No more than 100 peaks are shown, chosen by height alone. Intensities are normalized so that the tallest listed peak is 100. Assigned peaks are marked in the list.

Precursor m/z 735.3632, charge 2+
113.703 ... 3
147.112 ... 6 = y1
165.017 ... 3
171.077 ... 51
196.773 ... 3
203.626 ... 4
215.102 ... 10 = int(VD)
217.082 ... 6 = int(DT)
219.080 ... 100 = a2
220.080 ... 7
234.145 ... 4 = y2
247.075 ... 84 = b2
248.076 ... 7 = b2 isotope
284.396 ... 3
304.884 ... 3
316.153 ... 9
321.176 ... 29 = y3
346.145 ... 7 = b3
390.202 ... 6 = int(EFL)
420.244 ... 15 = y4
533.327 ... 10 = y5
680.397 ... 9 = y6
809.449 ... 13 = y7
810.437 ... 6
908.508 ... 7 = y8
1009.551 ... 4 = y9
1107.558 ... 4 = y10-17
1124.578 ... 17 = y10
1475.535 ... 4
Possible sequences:
  DMVDTVEFLVSSK (prob. 99%)
Modified residues: none
Theoretical neutral mass: 1468.7119 Da
Intensity explained: 78%
Backbone bonds with an ion: 11 of 12
Protein match: Enoyl-[acyl-carrier-protein] reductase [NADPH] FabL (fabL, P71079)

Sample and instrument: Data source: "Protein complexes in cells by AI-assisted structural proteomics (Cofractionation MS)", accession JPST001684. Sample from Bacillus subtilis subsp. subtilis str. 168. The sample: strain: 168. Protease for the digest: trypsin. Instrument for these spectra: Q Exactive.